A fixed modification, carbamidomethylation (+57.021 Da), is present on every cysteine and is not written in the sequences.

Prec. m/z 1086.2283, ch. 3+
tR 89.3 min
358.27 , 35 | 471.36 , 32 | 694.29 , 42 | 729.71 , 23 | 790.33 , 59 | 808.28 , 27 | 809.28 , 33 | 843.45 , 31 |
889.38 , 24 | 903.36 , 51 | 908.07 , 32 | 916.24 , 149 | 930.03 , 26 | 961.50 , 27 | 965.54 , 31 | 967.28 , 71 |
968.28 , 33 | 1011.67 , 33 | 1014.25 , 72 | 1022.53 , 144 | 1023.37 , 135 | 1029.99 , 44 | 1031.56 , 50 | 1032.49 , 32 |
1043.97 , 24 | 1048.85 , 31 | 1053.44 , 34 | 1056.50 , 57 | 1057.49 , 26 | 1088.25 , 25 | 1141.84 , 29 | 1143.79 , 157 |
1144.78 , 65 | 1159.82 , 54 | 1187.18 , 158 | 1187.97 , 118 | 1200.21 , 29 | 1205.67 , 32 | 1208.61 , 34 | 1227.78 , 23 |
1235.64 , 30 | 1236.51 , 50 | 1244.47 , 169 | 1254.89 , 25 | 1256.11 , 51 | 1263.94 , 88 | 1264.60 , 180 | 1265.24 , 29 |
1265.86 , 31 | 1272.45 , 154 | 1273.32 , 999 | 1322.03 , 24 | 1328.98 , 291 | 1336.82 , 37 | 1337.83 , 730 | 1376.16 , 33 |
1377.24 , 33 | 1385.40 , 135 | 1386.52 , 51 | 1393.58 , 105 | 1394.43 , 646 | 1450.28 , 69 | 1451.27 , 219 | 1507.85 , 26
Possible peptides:
* DEIILEGNSLENVSQSAANIKQICNVRNK (0.70)
* DEIIIEGNSLENVSQSAANIKQICNVRNK (0.30)
Leucine and isoleucine cannot be told apart here.
Neutral mass: 3255.663 Da
Assignments for the first candidate:
358.27 , 35 b3 | 471.36 , 32 b4 | 694.29 , 42 ? | 729.71 , 23 ? | 790.33 , 59 y6 | 808.28 , 27 ? | 809.28 , 33 ? | 843.45 , 31 ? |
889.38 , 24 ? | 903.36 , 51 y7 | 908.07 , 32 ? | 916.24 , 149 y16²⁺ | 930.03 , 26 ? | 961.50 , 27 ? | 965.54 , 31 y17²⁺ | 967.28 , 71 ? |
968.28 , 33 ? | 1011.67 , 33 ? | 1014.25 , 72 ? | 1022.53 , 144 y18²⁺ | 1023.37 , 135 ? | 1029.99 , 44 ? | 1031.56 , 50 y8 | 1032.49 , 32 y8+i |
1043.97 , 24 ? | 1048.85 , 31 ? | 1053.44 , 34 ? | 1056.50 , 57 ? | 1057.49 , 26 ? | 1088.25 , 25 ? | 1141.84 , 29 ? | 1143.79 , 157 y20²⁺ |
1144.78 , 65 ? | 1159.82 , 54 ? | 1187.18 , 158 y21²⁺ | 1187.97 , 118 ? | 1200.21 , 29 ? | 1205.67 , 32 ? | 1208.61 , 34 ? | 1227.78 , 23 ? |
1235.64 , 30 ? | 1236.51 , 50 ? | 1244.47 , 169 y22²⁺ | 1254.89 , 25 ? | 1256.11 , 51 ? | 1263.94 , 88 y23-H2O²⁺ or y23-NH3²⁺ | 1264.60 , 180 ? | 1265.24 , 29 ? |
1265.86 , 31 ? | 1272.45 , 154 y10 or y23²⁺ | 1273.32 , 999 ? | 1322.03 , 24 ? | 1328.98 , 291 ? | 1336.82 , 37 ? | 1337.83 , 730 ? | 1376.16 , 33 ? |
1377.24 , 33 ? | 1385.40 , 135 ? | 1386.52 , 51 ? | 1393.58 , 105 y25²⁺ | 1394.43 , 646 ? | 1450.28 , 69 y26²⁺ | 1451.27 , 219 ? | 1507.85 , 26 ?

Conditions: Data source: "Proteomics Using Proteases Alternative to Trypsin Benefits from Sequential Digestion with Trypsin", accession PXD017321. The sample under study is from Schizosaccharomyces pombe OY26. The sample: strain: oy26; material: whole cell lysate; extract: in-gel digest with AspN. The proteins were cleaved with Asp-N. Spectra from LTQ Orbitrap Elite, fragmentation method CID. Fragments were measured at unit resolution, so match them within 0.5 m/z.